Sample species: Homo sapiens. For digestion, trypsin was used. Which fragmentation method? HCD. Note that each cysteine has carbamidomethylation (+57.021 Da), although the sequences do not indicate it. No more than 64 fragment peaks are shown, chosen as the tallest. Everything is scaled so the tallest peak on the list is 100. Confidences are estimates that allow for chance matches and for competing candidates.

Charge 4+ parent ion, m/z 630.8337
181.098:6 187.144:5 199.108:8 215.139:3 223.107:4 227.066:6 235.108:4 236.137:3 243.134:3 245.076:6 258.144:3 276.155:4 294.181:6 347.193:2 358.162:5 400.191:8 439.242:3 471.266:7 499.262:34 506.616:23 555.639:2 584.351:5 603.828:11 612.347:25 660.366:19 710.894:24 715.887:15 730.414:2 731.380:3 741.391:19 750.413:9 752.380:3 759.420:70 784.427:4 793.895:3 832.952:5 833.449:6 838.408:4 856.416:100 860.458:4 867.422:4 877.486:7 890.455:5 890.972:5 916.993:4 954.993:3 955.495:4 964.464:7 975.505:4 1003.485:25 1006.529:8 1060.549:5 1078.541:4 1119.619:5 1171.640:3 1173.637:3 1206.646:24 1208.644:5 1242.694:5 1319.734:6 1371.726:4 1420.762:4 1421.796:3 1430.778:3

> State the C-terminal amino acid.
Lysine, symbol K.

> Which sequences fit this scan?
#1 DRQVLEDFPTISLEFRNLAEK, 99%

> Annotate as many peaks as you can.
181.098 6 internal-PT-H2O
187.144 5 internal-TI-CO
199.108 8 internal-PT
215.139 3 internal-TI
223.107 4 none
227.066 6 internal-ED-H2O
235.108 4 none
236.137 3 none
243.134 3 internal-LE
245.076 6 internal-ED
258.144 3 y2-H2O
276.155 4 y2
294.181 6 none
347.193 2 y3
358.162 5 internal-LED
400.191 8 b3
439.242 3 y7(2+)
471.266 7 a4
499.262 34 b4
506.616 23 y13(3+)
555.639 2 y14(3+)
584.351 5 a5
603.828 11 y10(2+)
612.347 25 b5
660.366 19 y11(2+)
710.894 24 y12(2+)
715.887 15 none
730.414 2 y6
731.380 3 none
741.391 19 b6
750.413 9 none
752.380 3 none
759.420 70 y13(2+)
784.427 4 none
793.895 3 none
832.952 5 y14(2+)
833.449 6 y14(2+) 13C
838.408 4 b7-H2O
856.416 100 b7
860.458 4 y7-NH3
867.422 4 none
877.486 7 y7
890.455 5 none
890.972 5 none
916.993 4 none
954.993 3 y16(2+)
955.495 4 y16(2+) 13C
964.464 7 none
975.505 4 none
1003.485 25 b8
1006.529 8 y8
1060.549 5 none
1078.541 4 none
1119.619 5 y9
1171.640 3 none
1173.637 3 none
1206.646 24 y10
1208.644 5 none
1242.694 5 none
1319.734 6 y11
1371.726 4 none
1420.762 4 y12
1421.796 3 none
1430.778 3 none

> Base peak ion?
Ion: b7. m/z: 856.416. Corresponds to the first 7 residues (DRQVLED), charge 1+.

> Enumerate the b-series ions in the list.
b3, b4, b5, b6, b7 and b8.

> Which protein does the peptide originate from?
Squalene synthase (FDFT1, P37268), residues 118 to 138.